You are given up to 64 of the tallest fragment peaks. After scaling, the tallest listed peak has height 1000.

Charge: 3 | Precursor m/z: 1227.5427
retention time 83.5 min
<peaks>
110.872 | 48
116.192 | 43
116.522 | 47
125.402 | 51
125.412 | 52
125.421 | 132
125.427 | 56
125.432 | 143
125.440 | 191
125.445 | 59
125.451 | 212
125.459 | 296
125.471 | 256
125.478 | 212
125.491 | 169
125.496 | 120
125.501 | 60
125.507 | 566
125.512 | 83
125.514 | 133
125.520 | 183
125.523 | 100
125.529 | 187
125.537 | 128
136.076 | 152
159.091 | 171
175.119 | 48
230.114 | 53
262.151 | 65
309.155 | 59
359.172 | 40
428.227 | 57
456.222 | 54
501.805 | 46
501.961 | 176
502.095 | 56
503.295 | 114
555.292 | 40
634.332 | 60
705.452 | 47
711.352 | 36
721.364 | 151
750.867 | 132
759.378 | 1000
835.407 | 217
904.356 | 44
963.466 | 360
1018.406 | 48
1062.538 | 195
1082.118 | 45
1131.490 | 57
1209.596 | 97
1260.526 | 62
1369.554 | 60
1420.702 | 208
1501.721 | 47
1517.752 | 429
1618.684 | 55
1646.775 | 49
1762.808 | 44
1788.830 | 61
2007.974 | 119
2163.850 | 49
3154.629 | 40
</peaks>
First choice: GGYYYYHNLETQEGGWDEPPNFVQNSMQLSR via the M+1 peak 0.75 / GGYYYYHNLETQ[+0.9840]EGGWDEPPNFVQNSMQLSR 0.15
Precursor neutral mass: 3679.606 Da (M+1 peak)
Peaks accounted for for the first candidate: [(136.076, "immonium Y"), (159.091, "immonium W"), (175.119, "y1"), (230.114, "internal-TQ"), (262.151, "y2"), (309.155, "y5-NH3++"), (359.172, "internal-PNF"), (456.222, "internal-PPNF"), (503.295, "y4"), (555.292, "internal-PPNFV"), (634.332, "y5"), (721.364, "y6"), (750.867, "y13-NH3++"), (759.378, "y13++"), (835.407, "y7"), (904.356, "b7"), (963.466, "y8"), (1018.406, "b8"), (1062.538, "y9"), (1131.490, "b9"), (1209.596, "y10"), (1260.526, "b10"), (1420.702, "y12"), (1517.752, "y13"), (1618.684, "b13"), (1646.775, "y14")]

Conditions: The sample comes from Homo sapiens. The sample: material: Burkitt lymphoma cells; extract: whole proteome; method: Q Exactive LC-MS/MS. Digestion: trypsin. Method used for fragmentation: HCD.